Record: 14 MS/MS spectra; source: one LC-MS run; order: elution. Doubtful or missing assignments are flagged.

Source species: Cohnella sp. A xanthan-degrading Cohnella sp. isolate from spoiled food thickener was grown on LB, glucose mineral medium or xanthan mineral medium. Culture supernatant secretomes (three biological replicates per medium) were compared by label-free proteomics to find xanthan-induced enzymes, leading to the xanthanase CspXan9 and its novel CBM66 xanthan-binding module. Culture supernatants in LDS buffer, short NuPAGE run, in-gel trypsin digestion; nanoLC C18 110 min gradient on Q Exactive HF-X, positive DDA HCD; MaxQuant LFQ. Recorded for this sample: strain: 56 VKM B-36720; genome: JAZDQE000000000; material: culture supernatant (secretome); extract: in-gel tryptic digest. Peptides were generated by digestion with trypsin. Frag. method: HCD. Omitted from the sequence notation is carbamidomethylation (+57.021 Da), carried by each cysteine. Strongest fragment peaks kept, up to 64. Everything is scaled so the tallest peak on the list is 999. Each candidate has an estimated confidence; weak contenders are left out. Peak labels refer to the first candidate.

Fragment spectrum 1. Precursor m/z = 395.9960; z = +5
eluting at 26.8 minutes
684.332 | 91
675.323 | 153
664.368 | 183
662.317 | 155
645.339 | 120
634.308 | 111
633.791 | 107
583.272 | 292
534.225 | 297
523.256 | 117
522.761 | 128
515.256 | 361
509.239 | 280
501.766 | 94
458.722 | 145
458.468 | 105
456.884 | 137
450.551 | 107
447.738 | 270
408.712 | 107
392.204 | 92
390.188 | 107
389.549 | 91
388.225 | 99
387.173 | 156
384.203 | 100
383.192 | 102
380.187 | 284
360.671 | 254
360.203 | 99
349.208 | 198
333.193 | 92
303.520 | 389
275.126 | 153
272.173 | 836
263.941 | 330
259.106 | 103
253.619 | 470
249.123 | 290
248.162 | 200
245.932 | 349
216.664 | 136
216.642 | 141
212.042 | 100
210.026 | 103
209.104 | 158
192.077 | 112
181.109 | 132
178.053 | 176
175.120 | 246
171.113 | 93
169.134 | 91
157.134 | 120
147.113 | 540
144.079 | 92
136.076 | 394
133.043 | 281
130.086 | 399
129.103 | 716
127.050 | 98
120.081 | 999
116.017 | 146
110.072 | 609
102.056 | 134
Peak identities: {"147.113": "y1", "248.162": "y2", "349.208": "y3", "509.239": "y4", "275.126": "b2", "534.225": "b4", "633.791": "b10²⁺", "684.332": "b11²⁺", "129.103": "y1-H2O", "130.086": "y1-NH3", "675.323": "b11-H2O²⁺", "634.308": "internal PVYHH", "110.072": "immonium H", "133.043": "immonium C(cam)", "136.076": "immonium Y"}
Leading candidate: HHCVPVYHHVTVCTTK picked at isotope +1 - 99%

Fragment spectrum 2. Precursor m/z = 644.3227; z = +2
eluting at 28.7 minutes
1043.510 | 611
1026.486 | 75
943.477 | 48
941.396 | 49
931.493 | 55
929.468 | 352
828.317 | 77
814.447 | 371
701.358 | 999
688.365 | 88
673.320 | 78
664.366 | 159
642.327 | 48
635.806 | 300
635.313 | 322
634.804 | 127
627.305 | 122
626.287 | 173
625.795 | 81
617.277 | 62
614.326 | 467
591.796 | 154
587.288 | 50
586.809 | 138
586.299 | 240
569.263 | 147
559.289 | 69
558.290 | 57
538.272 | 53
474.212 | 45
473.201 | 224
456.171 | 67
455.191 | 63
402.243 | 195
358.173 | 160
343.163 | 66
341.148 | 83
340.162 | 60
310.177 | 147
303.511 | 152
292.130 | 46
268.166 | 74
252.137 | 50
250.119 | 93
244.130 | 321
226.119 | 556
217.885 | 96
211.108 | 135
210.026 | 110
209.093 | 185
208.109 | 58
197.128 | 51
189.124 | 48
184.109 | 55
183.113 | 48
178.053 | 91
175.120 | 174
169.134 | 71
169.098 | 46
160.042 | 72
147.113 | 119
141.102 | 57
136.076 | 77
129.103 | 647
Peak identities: {"175.120": "y1", "402.243": "y3", "614.326": "y5", "701.358": "y6", "814.447": "y7", "929.468": "y8", "1043.510": "y9", "586.299": "y10²⁺", "244.130": "b2", "358.173": "b3", "473.201": "b4", "673.320": "b6", "1026.486": "y9-NH3", "226.119": "b2-H2O", "340.162": "b3-H2O", "341.148": "b3-NH3", "455.191": "b4-H2O", "456.171": "b4-NH3", "569.263": "b5-NH3", "635.313": "precursor-NH3²⁺", "343.163": "internal NDI"}
Leading candidate: DKNDISPDQVR picked at isotope +1 - 99%

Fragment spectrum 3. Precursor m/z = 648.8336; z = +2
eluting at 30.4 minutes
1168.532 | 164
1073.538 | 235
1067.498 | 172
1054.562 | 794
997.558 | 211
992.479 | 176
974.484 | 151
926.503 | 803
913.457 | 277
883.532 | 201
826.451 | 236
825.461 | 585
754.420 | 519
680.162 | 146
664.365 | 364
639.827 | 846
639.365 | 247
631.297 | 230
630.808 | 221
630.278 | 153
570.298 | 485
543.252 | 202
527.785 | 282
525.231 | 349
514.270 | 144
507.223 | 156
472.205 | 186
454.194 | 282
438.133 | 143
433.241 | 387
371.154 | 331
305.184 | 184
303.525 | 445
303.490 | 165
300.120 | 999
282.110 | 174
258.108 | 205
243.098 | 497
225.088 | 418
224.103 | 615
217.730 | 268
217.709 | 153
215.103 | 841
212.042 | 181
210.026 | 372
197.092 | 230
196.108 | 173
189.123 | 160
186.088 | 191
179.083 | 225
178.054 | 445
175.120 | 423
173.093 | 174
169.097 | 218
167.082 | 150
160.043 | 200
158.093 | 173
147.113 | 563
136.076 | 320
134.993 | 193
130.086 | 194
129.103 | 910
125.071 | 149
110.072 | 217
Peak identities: {"147.113": "y1", "305.184": "y3", "433.241": "y5", "570.298": "y6", "754.420": "y8", "825.461": "y9", "926.503": "y10", "997.558": "y11", "1054.562": "y12", "527.785": "y12²⁺", "243.098": "b2", "300.120": "b3", "371.154": "b4", "472.205": "b5", "992.479": "b11", "129.103": "y1-H2O", "130.086": "y1-NH3", "225.088": "b2-H2O", "282.110": "b3-H2O", "454.194": "b5-H2O", "525.231": "b6-H2O", "215.103": "a2", "639.827": "precursor-H2O²⁺", "173.093": "internal AT", "258.108": "internal EGA", "110.072": "immonium H"}
Leading candidate: [Acetyl]-AEGATAIAHGATGK - 75%

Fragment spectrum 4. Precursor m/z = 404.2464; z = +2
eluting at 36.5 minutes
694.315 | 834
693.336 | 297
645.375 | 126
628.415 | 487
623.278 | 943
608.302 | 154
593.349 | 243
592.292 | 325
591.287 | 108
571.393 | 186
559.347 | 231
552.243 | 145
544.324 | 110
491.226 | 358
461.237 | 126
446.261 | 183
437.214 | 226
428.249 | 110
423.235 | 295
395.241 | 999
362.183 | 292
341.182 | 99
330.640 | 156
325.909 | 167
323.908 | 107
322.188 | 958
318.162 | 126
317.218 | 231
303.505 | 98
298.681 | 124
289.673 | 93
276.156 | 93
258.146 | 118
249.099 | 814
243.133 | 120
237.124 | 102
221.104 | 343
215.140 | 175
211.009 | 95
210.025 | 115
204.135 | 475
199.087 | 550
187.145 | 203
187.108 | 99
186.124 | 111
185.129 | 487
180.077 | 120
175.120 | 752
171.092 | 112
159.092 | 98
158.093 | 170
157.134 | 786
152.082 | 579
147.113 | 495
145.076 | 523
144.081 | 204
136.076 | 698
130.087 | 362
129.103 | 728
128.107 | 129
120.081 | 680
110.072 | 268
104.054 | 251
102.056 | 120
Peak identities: {"175.120": "y1", "571.393": "y5", "628.415": "y6", "180.077": "b1", "158.093": "y1-NH3", "152.082": "a1", "395.241": "precursor-H2O²⁺", "110.072": "immonium H"}
Leading candidate: [Acetyl]-HGALIVR - 30%

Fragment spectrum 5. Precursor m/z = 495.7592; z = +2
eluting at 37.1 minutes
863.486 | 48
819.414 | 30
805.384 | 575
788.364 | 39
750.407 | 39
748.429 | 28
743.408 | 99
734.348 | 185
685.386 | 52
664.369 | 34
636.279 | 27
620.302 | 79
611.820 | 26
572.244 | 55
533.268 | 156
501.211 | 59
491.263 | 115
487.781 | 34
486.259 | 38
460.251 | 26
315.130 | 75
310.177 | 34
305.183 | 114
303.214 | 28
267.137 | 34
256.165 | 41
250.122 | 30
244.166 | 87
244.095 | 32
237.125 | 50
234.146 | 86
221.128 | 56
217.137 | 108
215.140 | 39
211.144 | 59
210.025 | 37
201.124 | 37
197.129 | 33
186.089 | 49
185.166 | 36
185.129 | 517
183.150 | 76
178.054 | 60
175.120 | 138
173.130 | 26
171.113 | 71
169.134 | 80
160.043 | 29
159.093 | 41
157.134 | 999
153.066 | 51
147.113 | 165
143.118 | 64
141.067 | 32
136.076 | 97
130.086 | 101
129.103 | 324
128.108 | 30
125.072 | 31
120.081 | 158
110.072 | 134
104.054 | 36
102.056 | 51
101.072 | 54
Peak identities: {"147.113": "y1", "234.146": "y2", "305.183": "y3", "491.263": "y4", "620.302": "y5", "734.348": "y6", "805.384": "y7", "185.129": "b2", "256.165": "b3", "129.103": "y1-H2O", "130.086": "y1-NH3", "788.364": "y7-NH3", "157.134": "a2", "186.089": "internal AN", "244.095": "internal NE", "315.130": "internal ANE", "501.211": "internal ANEW", "102.056": "immonium E", "159.093": "immonium W"}
Leading candidate: ALANEWASK picked at isotope +1 - 99%

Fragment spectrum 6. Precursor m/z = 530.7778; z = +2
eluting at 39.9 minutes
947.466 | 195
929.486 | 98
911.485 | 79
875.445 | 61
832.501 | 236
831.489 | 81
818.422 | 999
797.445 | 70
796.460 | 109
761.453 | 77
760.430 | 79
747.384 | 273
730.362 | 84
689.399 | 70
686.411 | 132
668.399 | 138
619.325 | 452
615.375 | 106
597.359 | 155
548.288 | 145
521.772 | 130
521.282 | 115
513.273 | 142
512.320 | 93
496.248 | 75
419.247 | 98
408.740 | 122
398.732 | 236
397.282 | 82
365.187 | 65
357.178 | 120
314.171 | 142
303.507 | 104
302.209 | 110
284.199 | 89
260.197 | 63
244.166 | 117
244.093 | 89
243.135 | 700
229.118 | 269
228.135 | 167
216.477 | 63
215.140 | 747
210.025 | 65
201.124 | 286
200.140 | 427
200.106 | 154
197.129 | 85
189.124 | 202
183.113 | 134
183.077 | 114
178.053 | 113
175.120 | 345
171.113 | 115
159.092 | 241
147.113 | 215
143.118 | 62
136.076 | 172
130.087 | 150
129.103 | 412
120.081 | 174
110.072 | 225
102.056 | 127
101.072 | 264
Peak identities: no assignments
Leading candidate: unidentified

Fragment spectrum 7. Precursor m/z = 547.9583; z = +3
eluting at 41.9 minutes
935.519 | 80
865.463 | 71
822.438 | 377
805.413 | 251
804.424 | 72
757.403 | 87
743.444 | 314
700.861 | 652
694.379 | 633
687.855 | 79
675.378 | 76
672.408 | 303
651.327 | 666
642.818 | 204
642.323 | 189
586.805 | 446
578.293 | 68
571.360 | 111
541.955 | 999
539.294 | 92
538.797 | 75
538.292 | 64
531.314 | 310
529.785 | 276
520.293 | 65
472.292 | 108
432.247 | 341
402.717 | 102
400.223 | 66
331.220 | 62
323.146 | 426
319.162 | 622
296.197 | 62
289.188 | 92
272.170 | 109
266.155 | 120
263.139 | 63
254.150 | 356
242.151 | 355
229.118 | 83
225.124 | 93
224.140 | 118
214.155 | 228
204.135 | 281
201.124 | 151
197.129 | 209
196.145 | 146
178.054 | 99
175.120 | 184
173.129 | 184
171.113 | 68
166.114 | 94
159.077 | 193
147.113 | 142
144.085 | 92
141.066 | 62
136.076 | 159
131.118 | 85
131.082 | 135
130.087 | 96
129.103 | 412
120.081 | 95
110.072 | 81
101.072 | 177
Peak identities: {"175.120": "y1", "331.220": "y2", "166.114": "y2²⁺", "266.155": "y4²⁺", "529.785": "y9²⁺", "586.805": "y10²⁺", "651.327": "y11²⁺", "700.861": "y12²⁺", "757.403": "y13²⁺", "242.151": "b2", "578.293": "y10-NH3²⁺", "642.323": "y11-H2O²⁺", "642.818": "y11-NH3²⁺", "224.140": "b2-H2O", "225.124": "b2-NH3", "101.072": "a1", "214.155": "a2", "541.955": "precursor-H2O³⁺"}
Leading candidate: QLVQ[Deamidated]NGIELDAERR - 90%; alternatively QLVQN[Deamidated]GIELDAERR - 10%

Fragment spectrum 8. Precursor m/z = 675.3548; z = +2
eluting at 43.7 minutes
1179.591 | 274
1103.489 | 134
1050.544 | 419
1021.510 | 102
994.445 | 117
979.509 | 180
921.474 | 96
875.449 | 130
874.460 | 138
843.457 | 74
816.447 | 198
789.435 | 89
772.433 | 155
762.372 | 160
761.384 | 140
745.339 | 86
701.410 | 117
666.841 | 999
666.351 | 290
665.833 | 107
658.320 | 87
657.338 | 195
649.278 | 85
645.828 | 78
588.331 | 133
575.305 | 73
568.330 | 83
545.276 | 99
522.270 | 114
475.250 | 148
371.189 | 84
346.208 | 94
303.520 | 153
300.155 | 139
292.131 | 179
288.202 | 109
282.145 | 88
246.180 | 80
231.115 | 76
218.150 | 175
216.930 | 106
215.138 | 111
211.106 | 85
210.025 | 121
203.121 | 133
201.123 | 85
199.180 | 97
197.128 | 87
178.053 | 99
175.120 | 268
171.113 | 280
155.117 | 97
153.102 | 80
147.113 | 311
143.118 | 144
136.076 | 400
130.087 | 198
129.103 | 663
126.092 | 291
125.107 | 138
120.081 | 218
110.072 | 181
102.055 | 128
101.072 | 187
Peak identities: {"147.113": "y1", "218.150": "y2", "346.208": "y3", "475.250": "y4", "588.331": "y5", "701.410": "y6", "816.447": "y7", "979.509": "y8", "1050.544": "y9", "1179.591": "y10", "171.113": "b1", "300.155": "b2", "371.189": "b3", "649.278": "b5", "762.372": "b6", "875.449": "b7", "129.103": "y1-H2O", "130.087": "y1-NH3", "201.123": "y2-NH3", "282.145": "b2-H2O", "745.339": "b6-NH3", "143.118": "a1", "666.351": "precursor-H2O²⁺", "666.841": "precursor-NH3²⁺", "101.072": "immonium Q", "102.055": "immonium E", "136.076": "immonium Y"}
Leading candidate: [Acetyl]-KEAYDIIEQAK - 90%

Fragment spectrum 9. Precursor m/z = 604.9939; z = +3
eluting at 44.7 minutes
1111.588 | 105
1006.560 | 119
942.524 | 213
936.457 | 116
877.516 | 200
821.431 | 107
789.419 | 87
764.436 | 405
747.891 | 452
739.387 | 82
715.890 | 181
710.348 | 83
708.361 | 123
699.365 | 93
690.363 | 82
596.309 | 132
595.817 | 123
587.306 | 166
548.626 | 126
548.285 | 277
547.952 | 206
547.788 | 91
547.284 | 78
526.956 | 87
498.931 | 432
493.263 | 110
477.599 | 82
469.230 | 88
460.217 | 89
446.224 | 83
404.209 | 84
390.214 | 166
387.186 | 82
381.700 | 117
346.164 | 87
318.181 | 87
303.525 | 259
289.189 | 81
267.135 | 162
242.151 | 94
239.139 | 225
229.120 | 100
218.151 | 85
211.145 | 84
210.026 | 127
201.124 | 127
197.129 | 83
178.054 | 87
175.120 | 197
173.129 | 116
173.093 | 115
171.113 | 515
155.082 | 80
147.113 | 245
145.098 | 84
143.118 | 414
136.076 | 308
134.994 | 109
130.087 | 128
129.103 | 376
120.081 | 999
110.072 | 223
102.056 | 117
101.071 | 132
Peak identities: {"147.113": "y1", "218.151": "y2", "289.189": "y3", "145.098": "y3²⁺", "1111.588": "y11", "699.365": "y14²⁺", "747.891": "y15²⁺", "498.931": "y15³⁺", "821.431": "y16²⁺", "547.952": "y16³⁺", "171.113": "b2", "318.181": "b3", "129.103": "y1-H2O", "130.087": "y1-NH3", "201.124": "y2-NH3", "547.788": "y11-NH3²⁺", "690.363": "y14-H2O²⁺", "715.890": "y15-CH4SO²⁺", "739.387": "y15-NH3²⁺", "143.118": "a2", "101.071": "immonium Q", "110.072": "immonium H", "120.081": "immonium F", "548.285": "y16³⁺ M+1"}
Leading candidate: AVFPGTQGGPLM[Oxidation]HTIAAK picked at isotope +1 - 75%

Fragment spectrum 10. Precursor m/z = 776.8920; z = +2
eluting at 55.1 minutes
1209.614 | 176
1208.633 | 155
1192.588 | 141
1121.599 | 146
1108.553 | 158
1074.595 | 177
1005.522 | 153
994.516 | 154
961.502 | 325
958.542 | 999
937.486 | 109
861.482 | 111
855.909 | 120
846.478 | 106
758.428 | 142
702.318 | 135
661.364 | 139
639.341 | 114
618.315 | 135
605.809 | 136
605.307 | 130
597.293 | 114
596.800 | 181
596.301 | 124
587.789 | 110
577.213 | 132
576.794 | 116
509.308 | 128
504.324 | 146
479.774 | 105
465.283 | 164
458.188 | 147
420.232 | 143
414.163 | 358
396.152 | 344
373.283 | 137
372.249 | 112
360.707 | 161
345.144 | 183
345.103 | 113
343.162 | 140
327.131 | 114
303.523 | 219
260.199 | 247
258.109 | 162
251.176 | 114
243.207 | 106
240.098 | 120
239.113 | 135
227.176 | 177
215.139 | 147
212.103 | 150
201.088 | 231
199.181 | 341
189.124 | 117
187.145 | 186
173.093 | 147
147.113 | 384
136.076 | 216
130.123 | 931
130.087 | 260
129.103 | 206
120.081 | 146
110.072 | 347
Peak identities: {"147.113": "y1", "260.199": "y2", "420.232": "y3", "661.364": "y5", "861.482": "y7", "958.542": "y8", "479.774": "y8²⁺", "1121.599": "y9", "1208.633": "y10", "201.088": "b2", "258.109": "b3", "345.144": "b4", "129.103": "y1-H2O", "130.087": "y1-NH3", "596.301": "y10-NH3²⁺", "639.341": "y11-H2O²⁺", "240.098": "b3-H2O", "327.131": "b4-H2O", "414.163": "b5-H2O", "173.093": "a2", "136.076": "immonium Y", "596.800": "y10-NH3²⁺ M+1"}
Leading candidate: [Delta:H(2)C(2)]-SSGSSYPSLLQCLK - 85%

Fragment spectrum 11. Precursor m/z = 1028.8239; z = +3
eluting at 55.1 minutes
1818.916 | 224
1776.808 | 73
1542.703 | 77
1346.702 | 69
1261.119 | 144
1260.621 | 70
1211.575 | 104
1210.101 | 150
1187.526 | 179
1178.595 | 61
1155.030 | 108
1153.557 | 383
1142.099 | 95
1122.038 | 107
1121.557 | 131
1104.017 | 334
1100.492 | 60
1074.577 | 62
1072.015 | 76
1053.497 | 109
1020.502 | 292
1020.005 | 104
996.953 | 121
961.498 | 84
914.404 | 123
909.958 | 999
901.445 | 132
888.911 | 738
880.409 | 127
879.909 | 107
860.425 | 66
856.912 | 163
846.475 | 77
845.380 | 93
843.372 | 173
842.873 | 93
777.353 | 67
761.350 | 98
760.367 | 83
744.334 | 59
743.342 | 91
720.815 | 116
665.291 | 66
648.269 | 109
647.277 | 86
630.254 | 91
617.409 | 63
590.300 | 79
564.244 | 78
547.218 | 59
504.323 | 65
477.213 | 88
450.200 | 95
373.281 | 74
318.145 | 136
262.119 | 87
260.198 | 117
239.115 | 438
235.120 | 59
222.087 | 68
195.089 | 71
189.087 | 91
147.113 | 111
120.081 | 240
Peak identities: {"147.113": "y1", "843.372": "y8", "914.404": "y9", "1100.492": "y10", "1187.526": "y11", "743.342": "y14²⁺", "1542.703": "y15", "1776.808": "y17", "888.911": "y17²⁺", "996.953": "y19²⁺", "1053.497": "y20²⁺", "1104.017": "y21²⁺", "1153.557": "y22²⁺", "1210.101": "y23²⁺", "1260.621": "y24²⁺", "189.087": "b2", "450.200": "b4", "564.244": "b5", "665.291": "b6", "856.912": "b16²⁺", "879.909": "y17-H2O²⁺", "880.409": "y17-NH3²⁺", "1072.015": "y21-CH4SO²⁺", "1121.557": "y22-CH4SO²⁺", "318.145": "b3-H2O", "547.218": "b5-NH3", "647.277": "b6-H2O", "648.269": "b6-NH3", "760.367": "b7-H2O", "761.350": "b7-NH3", "860.425": "b8-NH3", "195.089": "internal HG", "235.120": "internal PH", "262.119": "internal FN", "477.213": "internal TFNN", "120.081": "immonium F", "1261.119": "y24²⁺ M+1"}
Leading candidate: STFNNTIVTITDPHGNAISWASSGNM[Oxidation]GFK picked at isotope +1 - 99%

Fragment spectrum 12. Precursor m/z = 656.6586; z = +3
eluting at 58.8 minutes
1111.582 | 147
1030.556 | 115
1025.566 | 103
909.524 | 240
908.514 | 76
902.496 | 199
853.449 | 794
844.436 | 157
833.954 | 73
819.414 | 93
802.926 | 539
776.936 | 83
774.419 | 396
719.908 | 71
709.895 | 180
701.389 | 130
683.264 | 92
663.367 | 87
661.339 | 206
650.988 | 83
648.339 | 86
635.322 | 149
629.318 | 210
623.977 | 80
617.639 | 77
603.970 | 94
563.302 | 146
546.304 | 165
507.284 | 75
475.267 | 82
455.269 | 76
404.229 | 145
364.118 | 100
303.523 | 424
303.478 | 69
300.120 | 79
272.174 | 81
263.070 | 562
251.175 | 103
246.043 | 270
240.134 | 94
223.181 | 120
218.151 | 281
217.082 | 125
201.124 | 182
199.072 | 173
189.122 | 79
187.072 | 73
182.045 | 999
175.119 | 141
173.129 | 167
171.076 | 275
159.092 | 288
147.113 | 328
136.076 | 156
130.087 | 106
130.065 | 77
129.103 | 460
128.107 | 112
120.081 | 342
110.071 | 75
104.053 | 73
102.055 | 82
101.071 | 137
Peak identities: {"147.113": "y1", "218.151": "y2", "404.229": "y3", "475.267": "y4", "546.304": "y5", "774.419": "y7", "709.895": "y12²⁺", "802.926": "y14²⁺", "853.449": "y15²⁺", "263.070": "b2", "364.118": "b3", "129.103": "y1-H2O", "130.087": "y1-NH3", "201.124": "y2-NH3", "199.072": "b2-CH4SO", "300.120": "b3-CH4SO", "635.322": "precursor-CH4SO³⁺", "650.988": "precursor-NH3³⁺", "187.072": "internal GE", "101.071": "immonium Q", "102.055": "immonium E", "104.053": "immonium M", "120.081": "immonium F", "159.092": "immonium W"}
Leading candidate: DM[Oxidation]TGEQFLK[Methyl]NLDAAWAK - 70%; alternatively DM[Oxidation]TGEQFLKNLD[Methyl]AAWAK - 15%

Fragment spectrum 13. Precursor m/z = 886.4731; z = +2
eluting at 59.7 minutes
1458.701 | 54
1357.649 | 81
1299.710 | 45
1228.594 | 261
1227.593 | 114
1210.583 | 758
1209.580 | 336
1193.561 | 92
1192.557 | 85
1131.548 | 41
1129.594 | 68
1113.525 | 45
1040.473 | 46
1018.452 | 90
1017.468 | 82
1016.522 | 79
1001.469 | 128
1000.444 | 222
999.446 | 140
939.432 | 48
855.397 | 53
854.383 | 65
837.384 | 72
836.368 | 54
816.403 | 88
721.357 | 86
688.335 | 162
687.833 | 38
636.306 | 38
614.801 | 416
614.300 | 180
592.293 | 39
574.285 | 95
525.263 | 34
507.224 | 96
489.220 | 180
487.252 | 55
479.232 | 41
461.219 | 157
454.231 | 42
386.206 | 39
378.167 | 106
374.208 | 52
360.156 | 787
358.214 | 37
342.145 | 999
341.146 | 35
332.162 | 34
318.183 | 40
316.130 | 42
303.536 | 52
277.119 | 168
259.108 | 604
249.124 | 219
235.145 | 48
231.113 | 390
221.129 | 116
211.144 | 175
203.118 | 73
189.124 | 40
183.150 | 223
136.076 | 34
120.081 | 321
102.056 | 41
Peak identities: {"816.403": "y7", "1016.522": "y9", "1129.594": "y10", "1299.710": "y12", "341.146": "b4-H2O", "454.231": "b5-H2O", "525.263": "b6-H2O", "102.056": "immonium E"}
Leading candidate: ADATIAVITVPWAEASR picked at isotope +1 - 45%; alternatively EVGVPFREYLNRHR - 20%

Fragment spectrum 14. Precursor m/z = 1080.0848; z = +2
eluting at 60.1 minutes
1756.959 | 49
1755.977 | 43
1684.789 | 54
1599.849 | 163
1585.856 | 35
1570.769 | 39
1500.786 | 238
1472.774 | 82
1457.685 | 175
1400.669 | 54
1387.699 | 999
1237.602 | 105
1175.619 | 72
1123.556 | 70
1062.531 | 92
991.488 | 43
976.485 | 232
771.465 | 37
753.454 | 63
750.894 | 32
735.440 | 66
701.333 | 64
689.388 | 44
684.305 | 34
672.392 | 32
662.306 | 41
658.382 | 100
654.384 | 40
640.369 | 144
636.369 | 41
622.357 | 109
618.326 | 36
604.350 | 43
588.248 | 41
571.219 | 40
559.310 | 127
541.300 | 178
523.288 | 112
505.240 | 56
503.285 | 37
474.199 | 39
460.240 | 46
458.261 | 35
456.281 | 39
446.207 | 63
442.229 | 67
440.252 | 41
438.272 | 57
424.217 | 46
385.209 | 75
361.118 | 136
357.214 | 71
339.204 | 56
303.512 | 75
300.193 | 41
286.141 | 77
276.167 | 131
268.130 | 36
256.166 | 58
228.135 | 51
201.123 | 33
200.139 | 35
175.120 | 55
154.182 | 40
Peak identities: {"175.120": "y1", "991.488": "y9", "1062.531": "y10", "1175.619": "y11", "1387.699": "y13", "1500.786": "y14", "750.894": "y14²⁺", "1599.849": "y15", "460.240": "b5", "559.310": "b6", "658.382": "b7", "771.465": "b8", "286.141": "b3-H2O", "385.209": "b4-H2O", "442.229": "b5-H2O", "541.300": "b6-H2O", "640.369": "b7-H2O", "753.454": "b8-H2O", "201.123": "internal TV", "256.166": "internal VGV", "357.214": "internal TVGV"}
Leading candidate: TTTVGVVIPDIANANFAEVAR picked at isotope +1 - 90%